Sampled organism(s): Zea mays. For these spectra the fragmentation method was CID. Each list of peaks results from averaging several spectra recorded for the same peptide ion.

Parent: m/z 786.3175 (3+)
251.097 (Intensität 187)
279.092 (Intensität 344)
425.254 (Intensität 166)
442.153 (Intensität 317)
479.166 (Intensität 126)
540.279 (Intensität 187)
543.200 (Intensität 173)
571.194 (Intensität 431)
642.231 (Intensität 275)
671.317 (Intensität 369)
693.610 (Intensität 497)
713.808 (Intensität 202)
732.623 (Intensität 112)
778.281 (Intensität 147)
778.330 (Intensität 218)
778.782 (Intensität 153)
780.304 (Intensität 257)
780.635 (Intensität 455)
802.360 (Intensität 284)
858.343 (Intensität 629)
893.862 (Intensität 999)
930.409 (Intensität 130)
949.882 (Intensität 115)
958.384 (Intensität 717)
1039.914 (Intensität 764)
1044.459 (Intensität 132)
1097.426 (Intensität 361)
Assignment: YDYEAC(cam)ESHSANQMMDHLR
Probability: 0.99
Alternative assignments: none found
Intensity explained: 97%
What each peak is:
- 425.25: y3
- 540.28: y4
- 671.32: y5
- 802.36: y6
- 930.41: y7
- 1044.46: y8
- 713.81: y12^2
- 778.33: y13^2
- 858.34: y14^2
- 893.86: y15^2
- 958.38: y16^2
- 1039.91: y17^2
- 693.61: y17^3
- 1097.43: y18^2
- 279.09: b2
- 442.15: b3
- 571.19: b4
- 642.23: b5
- 778.28: b13^2
- 251.10: a2
- 543.20: a4
- 780.30: parent-H2O^3
- 780.64: parent-NH3^3
- 479.17: DYEA internal
- 778.78: b13^2+i